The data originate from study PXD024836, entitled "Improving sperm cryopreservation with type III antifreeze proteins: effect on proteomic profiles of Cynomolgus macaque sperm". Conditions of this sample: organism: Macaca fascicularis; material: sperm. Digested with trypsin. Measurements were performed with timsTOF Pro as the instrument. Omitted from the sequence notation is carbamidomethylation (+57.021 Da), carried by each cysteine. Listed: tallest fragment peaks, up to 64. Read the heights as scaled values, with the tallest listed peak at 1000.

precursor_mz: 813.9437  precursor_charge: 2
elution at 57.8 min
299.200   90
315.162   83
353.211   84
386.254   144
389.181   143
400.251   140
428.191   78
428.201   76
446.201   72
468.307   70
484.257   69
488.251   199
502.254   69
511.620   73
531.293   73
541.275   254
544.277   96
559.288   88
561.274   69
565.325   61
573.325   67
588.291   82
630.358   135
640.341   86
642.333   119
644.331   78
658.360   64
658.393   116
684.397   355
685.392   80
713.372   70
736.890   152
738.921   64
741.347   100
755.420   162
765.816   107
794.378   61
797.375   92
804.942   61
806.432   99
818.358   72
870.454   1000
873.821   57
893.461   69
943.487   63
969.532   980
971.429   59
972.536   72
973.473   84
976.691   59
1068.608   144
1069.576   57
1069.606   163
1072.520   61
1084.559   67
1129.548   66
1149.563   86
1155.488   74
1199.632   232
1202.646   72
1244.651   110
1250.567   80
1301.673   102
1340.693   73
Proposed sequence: GVIGTMVVN[+0.9840]AEGIPIR
Certainty: probable, 85%
Calculated mass: 1625.8811 Da
Precursor error: -5.1 ppm
Observed mass: 1625.873 Da
Identified fragments: 684.397 -> y6 | 870.454 -> y8 | 969.532 -> y9 | 1068.608 -> y10 | 1199.632 -> y11 | 559.288 -> b6 | 658.360 -> b7 | 943.487 -> b10 | 1072.520 -> b11 | 1129.548 -> b12 | 642.333 -> y12-17^2 | 1340.693 -> y13-17 | 541.275 -> b6-18 | 640.341 -> b7-18 | 531.293 -> a6 | 630.358 -> a7 | 804.942 -> precursor-18^2 | 389.181 -> internal GTMV | 1069.606 -> y10 M+1